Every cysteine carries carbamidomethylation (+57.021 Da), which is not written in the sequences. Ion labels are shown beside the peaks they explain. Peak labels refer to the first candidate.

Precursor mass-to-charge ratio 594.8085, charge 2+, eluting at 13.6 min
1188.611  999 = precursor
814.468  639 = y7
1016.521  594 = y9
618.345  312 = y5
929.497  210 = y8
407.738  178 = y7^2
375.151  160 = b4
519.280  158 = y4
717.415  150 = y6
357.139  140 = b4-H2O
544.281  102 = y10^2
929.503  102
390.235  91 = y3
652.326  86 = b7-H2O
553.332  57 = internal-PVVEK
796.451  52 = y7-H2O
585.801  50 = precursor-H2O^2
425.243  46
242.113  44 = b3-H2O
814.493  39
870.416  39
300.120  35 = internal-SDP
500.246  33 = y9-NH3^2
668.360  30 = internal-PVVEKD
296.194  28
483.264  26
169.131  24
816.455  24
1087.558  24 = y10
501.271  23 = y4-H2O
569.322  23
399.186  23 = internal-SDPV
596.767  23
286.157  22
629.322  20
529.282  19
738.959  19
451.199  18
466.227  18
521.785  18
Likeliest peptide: TASDPVVEKDK
Confidence: 99%
Next best: none in contention
PTMs: none | Formula: C50H85N13O20 | Precursor mass error: -0.8 ppm | Cleavages seen: 8 of 10 | Source protein: Chaperone protein DnaK (dnaK, P20442) | Protein positions: 76-86 | Protein's organism: Caulobacter vibrioides | Measured neutral mass: 1187.602 Da | Order not fixed by the main ion series: K9-K11

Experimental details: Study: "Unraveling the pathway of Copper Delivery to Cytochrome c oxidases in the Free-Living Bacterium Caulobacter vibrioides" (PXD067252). The biological material was derived from Caulobacter vibrioides NA1000. Digestion protease: trypsin. Data acquired on timsTOF Pro.